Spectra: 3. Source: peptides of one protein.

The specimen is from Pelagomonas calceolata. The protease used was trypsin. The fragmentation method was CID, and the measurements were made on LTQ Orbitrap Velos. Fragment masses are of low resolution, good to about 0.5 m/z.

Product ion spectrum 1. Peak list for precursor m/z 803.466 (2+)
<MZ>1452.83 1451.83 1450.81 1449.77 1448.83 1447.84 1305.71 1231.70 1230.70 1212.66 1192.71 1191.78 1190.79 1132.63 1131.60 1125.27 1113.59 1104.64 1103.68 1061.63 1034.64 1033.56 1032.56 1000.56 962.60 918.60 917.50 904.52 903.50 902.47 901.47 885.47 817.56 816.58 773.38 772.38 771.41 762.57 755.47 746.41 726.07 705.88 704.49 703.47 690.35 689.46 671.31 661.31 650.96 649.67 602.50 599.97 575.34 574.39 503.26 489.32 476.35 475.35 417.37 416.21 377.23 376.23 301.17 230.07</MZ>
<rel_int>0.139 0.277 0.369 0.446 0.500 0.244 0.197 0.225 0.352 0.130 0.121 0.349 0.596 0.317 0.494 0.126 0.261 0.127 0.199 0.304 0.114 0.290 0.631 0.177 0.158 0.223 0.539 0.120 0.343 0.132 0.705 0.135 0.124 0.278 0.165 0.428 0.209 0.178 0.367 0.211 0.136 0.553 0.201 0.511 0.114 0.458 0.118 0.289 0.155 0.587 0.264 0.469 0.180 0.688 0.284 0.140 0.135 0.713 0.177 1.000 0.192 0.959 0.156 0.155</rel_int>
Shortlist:
1. [TMT6plex]-ADSWTLEVVK[TMT6plex]	secure
Annotated peaks: 376.23 = y1 +K[TMT6plex], 475.35 = y2 +V, 574.39 = y3 +V, 703.47 = y4 +E, 816.58 = y5 +L, 917.50 = y6 +T, 1103.68 = y7 +W, 1190.79 = y8 +S, 1305.71 = y9 +D, 301.17 = b1 +[TMT6plex]-A, 416.21 = b2 +D, 503.26 = b3 +S, 689.46 = b4 +W, 903.50 = b6 +TL, 1032.56 = b7 +E, 1131.60 = b8 +V, 1230.70 = b9 +V, 671.31 = b4-H2O, 772.38 = b5-H2O, 885.47 = b6-H2O, 1113.59 = b8-H2O, 1212.66 = b9-H2O, 661.31 = a4, 377.23 = y1+i, 417.37 = b2+i, 476.35 = y2+i, 575.34 = y3+i, 690.35 = b4+i, 704.49 = y4+i, 773.38 = b5-H2O+i, 817.56 = y5+i, 904.52 = b6+i, 918.60 = y6+i, 1033.56 = b7+i, 1104.64 = y7+i, 1132.63 = b8+i, 1191.78 = y8+i, 1231.70 = b9+i

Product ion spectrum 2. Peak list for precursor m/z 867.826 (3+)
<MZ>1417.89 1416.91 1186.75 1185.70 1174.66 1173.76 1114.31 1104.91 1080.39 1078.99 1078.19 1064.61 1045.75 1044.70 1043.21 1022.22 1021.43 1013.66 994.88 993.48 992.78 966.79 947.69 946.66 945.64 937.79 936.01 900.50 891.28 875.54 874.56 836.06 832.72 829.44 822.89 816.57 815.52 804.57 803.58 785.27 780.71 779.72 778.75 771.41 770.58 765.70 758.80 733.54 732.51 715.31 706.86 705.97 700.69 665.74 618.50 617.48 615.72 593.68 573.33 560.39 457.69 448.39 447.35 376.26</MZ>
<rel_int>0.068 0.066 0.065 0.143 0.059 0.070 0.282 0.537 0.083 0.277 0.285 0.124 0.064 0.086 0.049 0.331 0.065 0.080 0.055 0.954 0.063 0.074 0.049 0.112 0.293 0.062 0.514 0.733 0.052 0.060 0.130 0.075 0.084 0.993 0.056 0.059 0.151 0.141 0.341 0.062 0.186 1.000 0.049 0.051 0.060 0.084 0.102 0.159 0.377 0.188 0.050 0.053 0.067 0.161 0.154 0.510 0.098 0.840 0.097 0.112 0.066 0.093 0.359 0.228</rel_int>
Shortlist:
1. [TMT6plex]-RVTLTNVGDGSVEVAAADGLAK[TMT6plex]	secure
Annotated peaks: 376.26 = y1 +K[TMT6plex], 447.35 = y2 +A, 560.39 = y3 +L, 617.48 = y4 +G, 732.51 = y5 +D, 803.58 = y6 +A, 874.56 = y7 +A, 945.64 = y8 +A, 1044.70 = y9 +V, 1173.76 = y10 +E, 1416.91 = y13 +GSV, 1013.66 = b7, 1185.70 = b9 +GD, 593.68 = b9²⁺, 665.74 = b11²⁺ +GS, 715.31 = b12²⁺ +V, 779.72 = b13²⁺ +E, 829.44 = b14²⁺ +V, 936.01 = b17²⁺ +AAA, 993.48 = b18²⁺ +D, 1078.19 = b20²⁺ +GL, 705.97 = b12-H2O²⁺, 770.58 = b13-H2O²⁺, 1104.91 = b21-H2O²⁺, 448.39 = y2+i, 618.50 = y4+i, 733.54 = y5+i, 804.57 = y6+i, 875.54 = y7+i, 946.66 = y8+i, 1045.75 = y9+i, 1174.66 = y10+i, 1186.75 = b9+i, 1417.89 = y13+i

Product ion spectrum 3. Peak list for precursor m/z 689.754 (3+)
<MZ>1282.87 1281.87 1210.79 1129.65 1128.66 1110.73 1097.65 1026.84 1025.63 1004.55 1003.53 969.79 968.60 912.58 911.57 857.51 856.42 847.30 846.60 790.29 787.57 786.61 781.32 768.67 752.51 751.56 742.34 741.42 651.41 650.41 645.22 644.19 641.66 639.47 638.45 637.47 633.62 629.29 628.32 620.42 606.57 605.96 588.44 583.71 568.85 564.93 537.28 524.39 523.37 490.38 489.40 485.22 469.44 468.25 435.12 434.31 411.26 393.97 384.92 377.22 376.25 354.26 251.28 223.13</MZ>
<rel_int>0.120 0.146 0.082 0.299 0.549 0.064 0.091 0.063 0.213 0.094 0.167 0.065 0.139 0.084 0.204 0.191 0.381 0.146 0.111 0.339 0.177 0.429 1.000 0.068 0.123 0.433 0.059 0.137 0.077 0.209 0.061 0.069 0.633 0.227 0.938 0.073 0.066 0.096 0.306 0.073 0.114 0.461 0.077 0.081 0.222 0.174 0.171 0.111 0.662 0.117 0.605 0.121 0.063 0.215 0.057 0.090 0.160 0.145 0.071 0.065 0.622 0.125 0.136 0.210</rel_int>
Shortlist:
1. [TMT6plex]-TVPQLVDDIAPTVLK[TMT6plex]	secure
Annotated peaks: 376.25 = y1 +K[TMT6plex], 489.40 = y2 +L, 588.44 = y3 +V, 786.61 = y5 +PT, 393.97 = y5²⁺, 650.41 = y10²⁺, 1097.65 = b8, 1210.79 = b9 +I, 605.96 = b9²⁺, 1281.87 = b10 +A, 641.66 = b10²⁺, 790.29 = b13²⁺ +PTV, 846.60 = b14²⁺ +L, 637.47 = b4-H2O, 638.45 = b4-NH3, 781.32 = b13-H2O²⁺, 377.22 = y1+i, 490.38 = y2+i, 639.47 = b4-NH3+i, 787.57 = y5+i, 1282.87 = b10+i

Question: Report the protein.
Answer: Uncharacterized protein (PCAL00307_LOCUS15671, A0A7S4A0M7).

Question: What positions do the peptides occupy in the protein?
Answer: RVTLTNVGDGSVEVAAADGLAK (39-60), TVPQLVDDIAPTVLK (207-221), ADSWTLEVVK (943-952).

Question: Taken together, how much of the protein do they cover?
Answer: Together they cover 47 out of 994 residues (5%).